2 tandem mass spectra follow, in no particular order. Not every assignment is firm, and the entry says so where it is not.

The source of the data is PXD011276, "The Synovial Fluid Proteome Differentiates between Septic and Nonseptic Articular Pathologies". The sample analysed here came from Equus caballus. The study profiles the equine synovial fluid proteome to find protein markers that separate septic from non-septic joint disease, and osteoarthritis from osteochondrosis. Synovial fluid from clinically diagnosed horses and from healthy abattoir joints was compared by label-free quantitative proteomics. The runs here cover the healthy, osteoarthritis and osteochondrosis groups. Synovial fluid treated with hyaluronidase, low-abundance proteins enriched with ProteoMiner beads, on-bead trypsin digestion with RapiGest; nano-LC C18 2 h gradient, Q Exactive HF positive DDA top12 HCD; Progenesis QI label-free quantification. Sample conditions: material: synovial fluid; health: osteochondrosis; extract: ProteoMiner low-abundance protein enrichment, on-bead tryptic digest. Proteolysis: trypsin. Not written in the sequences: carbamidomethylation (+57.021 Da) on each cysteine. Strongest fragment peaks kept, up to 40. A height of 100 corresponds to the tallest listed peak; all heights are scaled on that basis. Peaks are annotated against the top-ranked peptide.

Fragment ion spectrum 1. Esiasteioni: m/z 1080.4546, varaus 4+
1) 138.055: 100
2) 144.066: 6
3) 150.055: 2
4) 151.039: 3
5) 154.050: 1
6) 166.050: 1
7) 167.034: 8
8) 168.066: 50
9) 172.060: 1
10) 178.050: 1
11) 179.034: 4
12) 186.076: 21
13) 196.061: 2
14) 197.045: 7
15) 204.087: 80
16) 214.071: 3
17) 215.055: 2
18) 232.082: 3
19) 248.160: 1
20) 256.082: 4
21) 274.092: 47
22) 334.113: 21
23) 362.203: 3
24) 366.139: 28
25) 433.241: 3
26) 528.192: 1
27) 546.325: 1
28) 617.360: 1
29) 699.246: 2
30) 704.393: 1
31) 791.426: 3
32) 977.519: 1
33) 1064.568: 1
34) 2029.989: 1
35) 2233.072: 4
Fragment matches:
138.055: oxonium HexNAc fragment
144.066: oxonium HexNAc fragment
168.066: oxonium HexNAc-2H2O
186.076: oxonium HexNAc-H2O
204.087: oxonium HexNAc
248.160: y2
274.092: oxonium NeuAc-H2O
362.203: y3
366.139: oxonium HexHexNAc
433.241: y4
528.192: oxonium Hex2HexNAc
546.325: y5
617.360: y6
704.393: y7
791.426: y8
977.519: y10
2029.989: Y0
2233.072: Y1
Proposed peptide: VKDFNCTTSSVSSALANTK with an N-glycan of about 2288 Da, composition not settled, taking the precursor as the M+1 isotope peak (90%)

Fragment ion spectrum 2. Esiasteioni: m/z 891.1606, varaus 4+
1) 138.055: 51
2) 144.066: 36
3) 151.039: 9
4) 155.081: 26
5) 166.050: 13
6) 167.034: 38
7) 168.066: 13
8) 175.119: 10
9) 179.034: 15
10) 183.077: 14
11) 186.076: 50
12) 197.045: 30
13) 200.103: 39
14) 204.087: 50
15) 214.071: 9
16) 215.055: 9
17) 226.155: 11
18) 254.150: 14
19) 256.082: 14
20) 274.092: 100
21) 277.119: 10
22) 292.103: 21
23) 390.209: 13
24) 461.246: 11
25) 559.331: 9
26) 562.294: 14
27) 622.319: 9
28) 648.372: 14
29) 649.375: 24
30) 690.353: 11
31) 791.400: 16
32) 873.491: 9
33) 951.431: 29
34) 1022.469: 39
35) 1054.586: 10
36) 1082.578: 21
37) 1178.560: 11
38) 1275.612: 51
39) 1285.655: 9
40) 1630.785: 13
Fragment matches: -
Proposed peptide: unidentified